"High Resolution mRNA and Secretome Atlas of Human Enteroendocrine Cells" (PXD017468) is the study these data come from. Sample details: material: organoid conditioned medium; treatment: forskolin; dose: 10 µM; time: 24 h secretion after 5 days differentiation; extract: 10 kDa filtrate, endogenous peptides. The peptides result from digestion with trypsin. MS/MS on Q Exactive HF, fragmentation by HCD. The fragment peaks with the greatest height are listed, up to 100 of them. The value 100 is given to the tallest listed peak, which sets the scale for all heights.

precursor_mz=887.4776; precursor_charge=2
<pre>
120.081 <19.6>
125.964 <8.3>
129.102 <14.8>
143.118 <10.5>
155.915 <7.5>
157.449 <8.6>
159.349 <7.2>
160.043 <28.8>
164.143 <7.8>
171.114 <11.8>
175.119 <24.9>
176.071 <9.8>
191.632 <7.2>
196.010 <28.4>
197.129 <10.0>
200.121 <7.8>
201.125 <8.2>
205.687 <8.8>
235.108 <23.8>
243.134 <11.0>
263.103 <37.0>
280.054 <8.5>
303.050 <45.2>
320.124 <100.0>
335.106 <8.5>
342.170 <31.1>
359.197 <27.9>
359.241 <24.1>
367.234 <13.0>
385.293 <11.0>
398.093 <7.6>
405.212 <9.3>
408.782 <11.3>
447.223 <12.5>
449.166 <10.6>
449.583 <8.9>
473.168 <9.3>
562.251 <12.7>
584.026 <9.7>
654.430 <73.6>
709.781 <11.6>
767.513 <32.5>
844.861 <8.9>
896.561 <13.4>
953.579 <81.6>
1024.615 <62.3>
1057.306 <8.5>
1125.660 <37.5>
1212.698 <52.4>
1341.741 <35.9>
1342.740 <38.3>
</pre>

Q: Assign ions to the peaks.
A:
175.119 y1 +R
359.241 y3 +AI
654.430 y6 +PVV
767.513 y7 +I
896.561 y8 +E
953.579 y9 +G
1024.615 y10 +A
1125.660 y11 +T
1212.698 y12 +S
1341.741 y13 +E
263.103 b2 +DF
320.124 b3 +G
562.251 b5 +LE
235.108 a2
143.118 internal GL-CO
171.114 internal GL
197.129 internal PV
243.134 internal LE
367.234 internal PVVA
447.223 internal FGLE
120.081 immonium F
1342.740 y13 isotope

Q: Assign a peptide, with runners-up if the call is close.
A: DFGLESTAGEIPVVAIR
How sure: 99%

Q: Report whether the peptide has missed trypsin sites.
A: None were missed.